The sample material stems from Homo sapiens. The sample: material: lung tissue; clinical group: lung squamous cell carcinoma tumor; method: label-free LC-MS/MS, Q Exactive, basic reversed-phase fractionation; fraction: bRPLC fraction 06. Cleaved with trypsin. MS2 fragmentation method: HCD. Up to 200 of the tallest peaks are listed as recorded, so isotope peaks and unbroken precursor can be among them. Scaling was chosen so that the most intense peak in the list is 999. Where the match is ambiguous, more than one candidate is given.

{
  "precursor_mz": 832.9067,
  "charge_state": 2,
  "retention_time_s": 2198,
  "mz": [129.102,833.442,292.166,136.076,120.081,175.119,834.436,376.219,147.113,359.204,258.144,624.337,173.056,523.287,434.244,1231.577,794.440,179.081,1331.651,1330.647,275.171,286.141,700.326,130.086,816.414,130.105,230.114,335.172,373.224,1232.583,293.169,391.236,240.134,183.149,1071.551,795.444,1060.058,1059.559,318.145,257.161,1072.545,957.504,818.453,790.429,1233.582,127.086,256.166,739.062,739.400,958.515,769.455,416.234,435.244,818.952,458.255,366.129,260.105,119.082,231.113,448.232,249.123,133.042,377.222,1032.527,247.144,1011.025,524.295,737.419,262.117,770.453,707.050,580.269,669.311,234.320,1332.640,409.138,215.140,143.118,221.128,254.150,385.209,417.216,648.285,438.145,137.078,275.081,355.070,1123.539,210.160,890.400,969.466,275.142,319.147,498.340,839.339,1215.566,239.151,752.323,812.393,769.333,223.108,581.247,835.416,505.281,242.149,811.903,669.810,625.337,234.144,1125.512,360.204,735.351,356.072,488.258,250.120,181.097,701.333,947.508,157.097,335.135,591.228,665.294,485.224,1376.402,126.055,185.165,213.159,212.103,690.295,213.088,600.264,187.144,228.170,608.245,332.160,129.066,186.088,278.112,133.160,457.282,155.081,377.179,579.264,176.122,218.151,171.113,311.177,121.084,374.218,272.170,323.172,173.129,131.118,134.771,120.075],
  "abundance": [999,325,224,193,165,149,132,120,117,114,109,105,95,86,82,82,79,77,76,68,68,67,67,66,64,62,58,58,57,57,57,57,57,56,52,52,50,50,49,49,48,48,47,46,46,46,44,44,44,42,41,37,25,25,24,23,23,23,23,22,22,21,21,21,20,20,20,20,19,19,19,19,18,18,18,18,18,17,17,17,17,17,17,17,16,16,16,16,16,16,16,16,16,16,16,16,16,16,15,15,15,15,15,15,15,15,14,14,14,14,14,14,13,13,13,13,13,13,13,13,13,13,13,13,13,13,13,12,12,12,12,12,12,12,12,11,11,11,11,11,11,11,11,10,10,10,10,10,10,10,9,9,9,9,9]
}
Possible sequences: {"[+43.0058]-YKVC[+57.0215]NYGLTFTQK": "very strong, 99%"}
Monoisotopic mass: 1663.8028 Da; Matched intensity: 50%; Bonds covered: 11 of 12; Species: Homo sapiens; Measured neutral mass: 1663.799 Da
Explained peaks:
* 120.081 = immonium F
* 121.084 = immonium F iso1
* 129.102 = y1-H2O
* 130.086 = y1-NH3
* 130.105 = y1-H2O iso1
* 133.042 = immonium C(cam)
* 136.076 = immonium Y
* 137.078 = immonium Y iso1
* 147.113 = y1
* 179.081 = a1
* 257.161 = y2-H2O
* 258.144 = y2-NH3
* 275.171 = y2
* 318.145 = b2-NH3
* 319.147 = b2-NH3 iso1
* 335.135 = int(NYG)
* 335.172 = b2
* 376.219 = y3
* 377.179 = int(FTQ)
* 377.222 = y3 iso1
* 417.216 = b3-NH3
* 434.244 = b3
* 435.244 = b3 iso1
* 438.145 = int(C[+57.0215]NY)
* 505.281 = y4-H2O
* 523.287 = y4
* 524.295 = y4 iso1
* 624.337 = y5
* 625.337 = y5 iso1
* 737.419 = y6
* 794.440 = y7
* 795.444 = y7 iso1
* 957.504 = y8
* 958.515 = y8 iso1
* 1071.551 = y9
* 1072.545 = y9 iso1
* 1125.512 = b9-NH3
* 1231.577 = y10
* 1232.583 = y10 iso1
* 1233.582 = y10 iso2
* 1330.647 = y11
* 1331.651 = y11 iso1